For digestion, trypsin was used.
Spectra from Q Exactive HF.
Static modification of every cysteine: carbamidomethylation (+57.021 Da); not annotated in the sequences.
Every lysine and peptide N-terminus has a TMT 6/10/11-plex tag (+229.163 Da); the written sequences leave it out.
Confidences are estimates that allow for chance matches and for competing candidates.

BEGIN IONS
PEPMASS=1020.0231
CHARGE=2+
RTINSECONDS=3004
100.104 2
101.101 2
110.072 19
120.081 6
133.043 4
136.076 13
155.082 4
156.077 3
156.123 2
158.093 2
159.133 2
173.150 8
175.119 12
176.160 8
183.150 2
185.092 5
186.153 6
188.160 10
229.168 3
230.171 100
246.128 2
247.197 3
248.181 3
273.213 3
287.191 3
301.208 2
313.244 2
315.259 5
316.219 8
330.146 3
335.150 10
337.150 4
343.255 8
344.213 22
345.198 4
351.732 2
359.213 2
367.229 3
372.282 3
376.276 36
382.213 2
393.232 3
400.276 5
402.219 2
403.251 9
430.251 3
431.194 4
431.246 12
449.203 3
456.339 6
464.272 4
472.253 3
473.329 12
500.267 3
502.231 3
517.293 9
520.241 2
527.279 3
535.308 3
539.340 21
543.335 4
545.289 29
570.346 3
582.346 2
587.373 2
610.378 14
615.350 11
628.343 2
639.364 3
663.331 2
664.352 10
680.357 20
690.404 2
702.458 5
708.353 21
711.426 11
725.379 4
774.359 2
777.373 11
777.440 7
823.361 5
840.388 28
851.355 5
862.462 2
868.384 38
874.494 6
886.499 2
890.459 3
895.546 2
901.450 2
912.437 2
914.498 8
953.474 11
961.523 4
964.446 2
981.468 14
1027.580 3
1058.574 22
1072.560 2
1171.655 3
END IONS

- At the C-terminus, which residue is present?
  The residue is lysine (K).

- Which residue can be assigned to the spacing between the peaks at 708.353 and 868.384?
  The gap comes to 160.031. The residue that fits is cysteine (C) with carbamidomethylation, residue mass 160.031.

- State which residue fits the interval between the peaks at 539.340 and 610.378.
  Measured gap 71.038 versus residue mass 71.037: a match to alanine (A).

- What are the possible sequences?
  NSNYCLPSYTAYK (99%)

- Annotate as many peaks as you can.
  230.17 = intact tag, 868.38 = b5, 376.28 = y1, 545.29 = b3, 840.39 = a5, 1058.57 = y7, 344.21 = b1, 539.34 = y2, 708.35 = b4, 680.36 = a4, 981.47 = b6, 610.38 = y3, 136.08 = Imm-Y, 431.25 = b2, 953.47 = a6, 711.43 = y4, 517.29 = a3, 403.25 = a2, 316.22 = a1, 874.49 = y5, 851.36 = b5-NH3, 961.52 = y6, 133.04 = Imm-C(cam), 449.20 = internal PSYT, 1171.66 = y8, 527.28 = b3-H2O, 520.24 = internal PSYTA, 964.45 = b6-NH3
Probable second peptide in the scan: YAAELHLVHWNPK [z=2] - 464.27 = b2, 473.33 = y2, 535.31 = b3, 587.37 = y3, 664.35 = b4, 777.44 = b5, 914.50 = b6, 1027.58 = b7